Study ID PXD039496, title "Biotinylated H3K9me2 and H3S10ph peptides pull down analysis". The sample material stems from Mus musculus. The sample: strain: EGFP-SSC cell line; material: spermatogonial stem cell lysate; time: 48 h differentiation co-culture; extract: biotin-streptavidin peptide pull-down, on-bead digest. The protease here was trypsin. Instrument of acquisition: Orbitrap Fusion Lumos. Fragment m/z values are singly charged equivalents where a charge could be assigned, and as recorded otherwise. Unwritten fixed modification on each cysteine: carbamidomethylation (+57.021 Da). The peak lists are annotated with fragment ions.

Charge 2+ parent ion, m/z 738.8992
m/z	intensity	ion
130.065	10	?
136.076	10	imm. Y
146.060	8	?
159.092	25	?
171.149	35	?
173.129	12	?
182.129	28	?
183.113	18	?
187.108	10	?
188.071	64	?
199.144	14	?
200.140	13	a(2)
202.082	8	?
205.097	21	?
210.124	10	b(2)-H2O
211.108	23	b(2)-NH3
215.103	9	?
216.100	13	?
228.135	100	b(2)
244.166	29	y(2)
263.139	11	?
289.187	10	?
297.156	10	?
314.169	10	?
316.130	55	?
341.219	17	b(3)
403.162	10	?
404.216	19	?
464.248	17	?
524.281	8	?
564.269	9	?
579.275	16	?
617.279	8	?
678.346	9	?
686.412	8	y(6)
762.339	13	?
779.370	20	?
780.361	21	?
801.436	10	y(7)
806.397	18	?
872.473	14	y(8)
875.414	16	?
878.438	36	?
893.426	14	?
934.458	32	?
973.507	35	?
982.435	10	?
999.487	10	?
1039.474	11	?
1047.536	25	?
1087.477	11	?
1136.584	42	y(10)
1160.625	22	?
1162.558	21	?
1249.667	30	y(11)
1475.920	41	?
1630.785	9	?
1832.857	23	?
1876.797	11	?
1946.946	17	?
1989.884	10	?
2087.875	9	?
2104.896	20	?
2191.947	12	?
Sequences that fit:
#1 VQIYTADISEIPK (prob. 0.99)
Formula: C67H109N15O22
Theoretical neutral mass: 1475.7872 Da
Matched intensity: 25%
Bonds covered: 6 of 12
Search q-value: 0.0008
From protein: Histone-lysine N-methyltransferase NSD2 (Nsd2, Q8BVE8)
Position in protein: 1003-1015
Measured neutral mass: 1475.784 Da